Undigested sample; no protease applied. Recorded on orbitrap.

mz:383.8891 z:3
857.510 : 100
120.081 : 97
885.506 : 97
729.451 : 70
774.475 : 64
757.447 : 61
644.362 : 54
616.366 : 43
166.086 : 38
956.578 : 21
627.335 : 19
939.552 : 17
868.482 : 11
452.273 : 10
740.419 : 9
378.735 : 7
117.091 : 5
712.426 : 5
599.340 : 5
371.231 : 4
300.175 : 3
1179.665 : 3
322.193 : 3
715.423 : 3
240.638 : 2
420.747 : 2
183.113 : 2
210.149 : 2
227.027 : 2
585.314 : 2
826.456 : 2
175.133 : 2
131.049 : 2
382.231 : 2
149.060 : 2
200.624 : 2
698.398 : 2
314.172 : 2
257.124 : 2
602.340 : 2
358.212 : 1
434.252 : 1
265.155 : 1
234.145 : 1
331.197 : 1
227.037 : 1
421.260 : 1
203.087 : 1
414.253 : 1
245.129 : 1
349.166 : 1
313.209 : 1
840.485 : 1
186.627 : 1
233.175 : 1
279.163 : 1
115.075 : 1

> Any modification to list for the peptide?
No, none to report.

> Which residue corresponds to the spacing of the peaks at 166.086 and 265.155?
Taking the difference yields 99.069, in agreement with valine (V), residue mass 99.068.

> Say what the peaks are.
y1: 166.086
y2: 265.155
b2: 313.209
b3^2: 200.624
b5: 644.362
b6: 757.447
b7: 885.506
b3-H2O: 382.231
b4-NH3^2: 240.638
b5-NH3: 627.335
b5-NH3^2: 314.172
b6-NH3: 740.419
b7-NH3: 868.482
b7-H2O^2: 434.252
a5: 616.366
a6: 729.451
a7: 857.510
PF internal: 245.129
PFL internal: 358.212
imm(F): 120.081

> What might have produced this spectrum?
1. RRSPFLQVF	0.99

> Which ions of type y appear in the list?
y1 and y2.